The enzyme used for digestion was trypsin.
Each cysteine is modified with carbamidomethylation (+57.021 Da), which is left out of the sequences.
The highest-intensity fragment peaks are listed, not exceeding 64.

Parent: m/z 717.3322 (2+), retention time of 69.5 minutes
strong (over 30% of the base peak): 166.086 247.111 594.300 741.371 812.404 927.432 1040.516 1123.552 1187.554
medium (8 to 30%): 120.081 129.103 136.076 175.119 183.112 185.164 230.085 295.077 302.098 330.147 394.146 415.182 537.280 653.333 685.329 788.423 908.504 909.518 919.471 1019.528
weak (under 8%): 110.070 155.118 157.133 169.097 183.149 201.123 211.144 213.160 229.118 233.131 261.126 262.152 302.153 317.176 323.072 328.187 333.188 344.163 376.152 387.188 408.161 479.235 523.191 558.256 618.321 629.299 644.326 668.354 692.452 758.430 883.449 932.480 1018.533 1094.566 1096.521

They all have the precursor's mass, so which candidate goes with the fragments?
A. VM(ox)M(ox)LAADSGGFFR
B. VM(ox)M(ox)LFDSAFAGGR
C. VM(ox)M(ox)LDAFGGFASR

The peptide is VM(ox)M(ox)LDAFGGFASR (C). The counts of b and y ions that match are 6 for A, 6 for B and 12 for C.

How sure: 0.99
Explained peaks: 120.08 imm F; 175.12 y1; 183.11 b2-CH4SO; 201.12 internal LD-CO; 229.12 internal LD; 233.13 internal M(ox)L-CO; 247.11 b2; 261.13 internal M(ox)L; 262.15 y2; 295.08 internal M(ox)M(ox); 330.15 b3-CH4SO; 333.19 y3; 376.15 internal M(ox)LD; 394.15 b3; 408.16 internal M(ox)M(ox)L; 523.19 internal M(ox)M(ox)LD; 537.28 y5; 558.26 b5-CH4SO; 594.30 y6; 629.30 b6-CH4SO; 685.33 parent-CH4SO 2+; 741.37 y7; 812.40 y8; 927.43 y9; 1040.52 y10; 1123.55 y11-CH4SO; 1187.55 y11